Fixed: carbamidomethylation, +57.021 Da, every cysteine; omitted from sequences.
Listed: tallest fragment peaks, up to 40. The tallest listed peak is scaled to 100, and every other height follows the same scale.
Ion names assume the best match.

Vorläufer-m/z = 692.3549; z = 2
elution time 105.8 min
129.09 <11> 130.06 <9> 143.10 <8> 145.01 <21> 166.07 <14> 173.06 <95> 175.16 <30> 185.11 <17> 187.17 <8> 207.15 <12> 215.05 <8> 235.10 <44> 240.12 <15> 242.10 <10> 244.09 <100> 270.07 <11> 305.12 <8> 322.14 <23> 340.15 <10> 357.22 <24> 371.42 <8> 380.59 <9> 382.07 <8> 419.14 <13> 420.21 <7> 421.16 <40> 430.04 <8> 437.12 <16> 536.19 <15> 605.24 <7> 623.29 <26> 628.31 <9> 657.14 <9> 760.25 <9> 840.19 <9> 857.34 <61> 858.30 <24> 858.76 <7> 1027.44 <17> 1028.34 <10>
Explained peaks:
y(1)+ +R: 175.16
y(2)+ +F: 322.14
y(3)+ +V: 421.16
y(4)+ +D: 536.19
y(5)+ +S: 623.29
y(6)+ +H: 760.25
y(6)++: 380.59
y(7)+ +P: 857.34
y(9)+ +GL: 1027.44
b(1)+ +(+43.01)-E: 173.06
b(2)+ +A: 244.09
b(3)+ +L: 357.22
y(2)-NH3+: 305.12
a(1)+: 145.01
y(7)+ 13C: 858.30
y(9)+ 13C: 1028.34
Potential peptides:
- (+43.01)-EALGLPHSDVFR (confidence 90%)
Precursor error: +0.7 ppm; Species: Escherichia coli; Neutral mass: 1382.695 Da; Order not fixed by the main ion series: G4-L5

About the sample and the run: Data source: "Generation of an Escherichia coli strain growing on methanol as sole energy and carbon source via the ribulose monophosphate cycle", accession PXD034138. The specimen is from Escherichia coli. Recorded for this sample: material: cells. Proteins were subjected to digestion with trypsin. The data come from Orbitrap Fusion Lumos. The fragment scans are low resolution (about ±0.5 m/z).